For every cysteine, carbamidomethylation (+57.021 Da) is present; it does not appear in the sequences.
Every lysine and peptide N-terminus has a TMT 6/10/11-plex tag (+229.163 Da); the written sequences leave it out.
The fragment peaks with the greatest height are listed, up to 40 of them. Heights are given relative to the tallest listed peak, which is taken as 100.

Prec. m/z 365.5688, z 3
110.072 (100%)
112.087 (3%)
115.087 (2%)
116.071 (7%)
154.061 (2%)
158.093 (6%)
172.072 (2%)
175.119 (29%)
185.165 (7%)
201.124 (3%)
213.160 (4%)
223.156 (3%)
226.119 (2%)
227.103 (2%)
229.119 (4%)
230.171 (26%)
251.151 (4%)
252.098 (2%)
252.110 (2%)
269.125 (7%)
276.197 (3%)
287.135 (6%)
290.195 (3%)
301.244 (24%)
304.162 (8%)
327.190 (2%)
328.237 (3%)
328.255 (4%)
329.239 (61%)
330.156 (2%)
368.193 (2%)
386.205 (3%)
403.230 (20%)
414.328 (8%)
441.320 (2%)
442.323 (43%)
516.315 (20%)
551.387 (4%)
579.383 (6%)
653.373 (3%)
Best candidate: VIHLVER (confident, 99%)
Modifications: only the fixed ones; Elemental formula: C47[13C]4H88N13[15N]O12; Theoretical neutral mass: 1093.6811 Da; Error: +3.2 ppm; Share of listed intensity explained: 90%; Bonds covered: 6 of 6; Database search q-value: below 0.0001; From protein: Large proline-rich protein BAG6 (Bag6, Q9Z1R2); Organism: Mus musculus; Order not shown by the fragments: none
Marked peaks:
110.072 (100%) imm. H
112.087 (3%) imm. R-NH3
115.087 (2%) unassigned
116.071 (7%) unassigned
154.061 (2%) unassigned
158.093 (6%) y1-NH3
172.072 (2%) unassigned
175.119 (29%) y1
185.165 (7%) internal-LV-CO
201.124 (3%) internal-VE-CO
213.160 (4%) internal-LV
223.156 (3%) internal-IH-CO
226.119 (2%) unassigned
227.103 (2%) unassigned
229.119 (4%) internal-VE
230.171 (26%) whole tag
251.151 (4%) internal-IH
252.098 (2%) unassigned
252.110 (2%) unassigned
269.125 (7%) unassigned
276.197 (3%) unassigned
287.135 (6%) y2-NH3
290.195 (3%) b3^2
301.244 (24%) a1
304.162 (8%) y2
327.190 (2%) y5^2
328.237 (3%) unassigned
328.255 (4%) unassigned
329.239 (61%) b1
330.156 (2%) unassigned
368.193 (2%) unassigned
386.205 (3%) y3-NH3
403.230 (20%) y3
414.328 (8%) a2
441.320 (2%) unassigned
442.323 (43%) b2
516.315 (20%) y4
551.387 (4%) a3
579.383 (6%) b3
653.373 (3%) y5

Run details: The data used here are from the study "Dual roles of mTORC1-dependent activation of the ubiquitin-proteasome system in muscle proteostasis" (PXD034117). Species sampled: Mus musculus. Recorded for this sample: material: skeletal muscle. The enzyme used for digestion was trypsin. Data acquired on Q Exactive HF.